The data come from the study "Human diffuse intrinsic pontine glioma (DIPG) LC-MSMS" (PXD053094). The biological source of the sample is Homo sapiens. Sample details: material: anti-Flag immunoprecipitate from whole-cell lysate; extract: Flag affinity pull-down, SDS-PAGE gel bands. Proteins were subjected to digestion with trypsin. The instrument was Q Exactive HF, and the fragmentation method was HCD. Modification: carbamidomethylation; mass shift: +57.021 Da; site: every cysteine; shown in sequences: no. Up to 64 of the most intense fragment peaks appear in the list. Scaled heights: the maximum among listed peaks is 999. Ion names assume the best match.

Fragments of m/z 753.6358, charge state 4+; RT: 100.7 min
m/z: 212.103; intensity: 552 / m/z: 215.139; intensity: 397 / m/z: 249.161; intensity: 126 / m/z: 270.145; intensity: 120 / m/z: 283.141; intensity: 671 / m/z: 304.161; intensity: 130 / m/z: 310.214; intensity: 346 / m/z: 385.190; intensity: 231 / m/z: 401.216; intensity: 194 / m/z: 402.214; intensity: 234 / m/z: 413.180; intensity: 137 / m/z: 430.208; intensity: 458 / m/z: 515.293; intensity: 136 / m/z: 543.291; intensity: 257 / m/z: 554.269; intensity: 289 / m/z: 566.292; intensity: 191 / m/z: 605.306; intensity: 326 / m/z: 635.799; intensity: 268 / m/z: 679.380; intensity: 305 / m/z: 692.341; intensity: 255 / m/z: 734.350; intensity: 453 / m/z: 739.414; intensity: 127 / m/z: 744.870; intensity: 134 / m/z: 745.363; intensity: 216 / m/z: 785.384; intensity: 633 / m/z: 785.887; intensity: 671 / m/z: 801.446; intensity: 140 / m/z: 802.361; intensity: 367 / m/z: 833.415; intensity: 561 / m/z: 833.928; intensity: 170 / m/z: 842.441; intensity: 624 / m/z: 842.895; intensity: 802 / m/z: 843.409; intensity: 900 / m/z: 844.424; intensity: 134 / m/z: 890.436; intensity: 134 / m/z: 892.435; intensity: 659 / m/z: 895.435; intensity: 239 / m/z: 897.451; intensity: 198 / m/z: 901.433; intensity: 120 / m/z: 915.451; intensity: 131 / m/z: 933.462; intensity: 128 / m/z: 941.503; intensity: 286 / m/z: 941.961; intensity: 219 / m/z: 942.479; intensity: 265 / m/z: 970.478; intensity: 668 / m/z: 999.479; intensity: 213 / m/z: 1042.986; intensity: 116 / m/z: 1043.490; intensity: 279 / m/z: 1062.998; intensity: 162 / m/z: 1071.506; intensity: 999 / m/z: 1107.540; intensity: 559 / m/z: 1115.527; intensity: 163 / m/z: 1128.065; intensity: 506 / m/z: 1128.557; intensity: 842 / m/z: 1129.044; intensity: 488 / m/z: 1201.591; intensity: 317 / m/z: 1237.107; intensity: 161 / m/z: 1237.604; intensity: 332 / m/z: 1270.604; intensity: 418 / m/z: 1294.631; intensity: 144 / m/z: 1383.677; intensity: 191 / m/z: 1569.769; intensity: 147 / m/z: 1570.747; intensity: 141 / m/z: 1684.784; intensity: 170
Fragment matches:
y18(2+) 1071.506
y19(2+) M+1 1128.557
y13(2+) 842.895
internal PNA 283.141
y12(2+) M+1 785.887
y8 970.478
y14(2+) 892.435
y12(2+) 785.384
y7 833.415
y9 1107.540
internal PN 212.103
y19(2+) 1128.065
internal PNAF 430.208
y6 734.350
y10 1270.604
b2 215.139
b3-18 310.214
y21(2+) M+1 1237.604
y5 605.306
y20(2+) 1201.591
y9(2+) 554.269
y17(2+) M+1 1043.490
y10(2+) 635.799
internal PNAFL 543.291
y11(2+) 692.341
y23(3+) 895.435
y15(2+) 941.961
y16(2+) 999.479
y3 401.216
y11 1383.677
y13 1684.784
y18-17(2+) 1062.998
y21(2+) 1237.107
y12 1569.769
y2 304.161
y15-17(2+) 933.462
b7-18 739.414
y17(2+) 1042.986
Peptide call: ITIPNAFLGSDVVDWLYHHVEGFPER, probability 0.99
Modified residues: none; Molecular formula: C141H203N35O39; Precursor error: +5.4 ppm; Protein match: Segment polarity protein dishevelled homolog DVL-2 (DVL2, O14641); Measured neutral mass: 3010.514 Da; Residues whose order the peaks leave open: I1-T2, P4-N5, G22-F23, E25-R26